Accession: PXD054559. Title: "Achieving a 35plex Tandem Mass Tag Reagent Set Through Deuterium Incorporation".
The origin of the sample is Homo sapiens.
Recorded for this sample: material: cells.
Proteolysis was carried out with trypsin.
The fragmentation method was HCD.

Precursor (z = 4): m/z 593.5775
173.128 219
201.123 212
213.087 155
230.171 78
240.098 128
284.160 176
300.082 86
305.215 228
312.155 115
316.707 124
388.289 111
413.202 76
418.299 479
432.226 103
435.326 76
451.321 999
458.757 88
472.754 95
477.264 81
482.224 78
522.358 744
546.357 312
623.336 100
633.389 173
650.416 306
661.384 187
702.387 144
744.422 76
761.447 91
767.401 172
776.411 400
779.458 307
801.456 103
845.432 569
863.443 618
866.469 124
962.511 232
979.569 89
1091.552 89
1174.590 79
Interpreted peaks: 451.321 y1 | 522.358 y2 | 650.416 y3 | 779.458 y4 | 979.569 y6 | 418.299 b1 | 546.357 b2 | 661.384 b3 | 776.411 b4 | 863.443 b5 | 962.511 b6 | 1091.552 b7 | 761.447 y4-18 | 845.432 b5-18 | 1174.590 b8-18 | 633.389 a3 | 173.128 int TV-28 | 201.123 int TV | 305.215 whole tag
Putative peptide: [TMTpro]-LQDDSVETVTSIEQAK[TMTpro]
Posterior probability: 99%
Mods: a TMTpro tag on the N-terminus and a TMTpro tag on K16
Chemical formula: C89[13C]14H173N21[15N]4O37
Error: +1.4 ppm
Matched intensity: 73%
Bonds covered: 12 of 15
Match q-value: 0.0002
Protein match: Protein farnesyltransferase subunit beta (FNTB, P49356)
Observed mass: 2370.281 Da
Residues the ladder does not order: T8-T10, S11-I12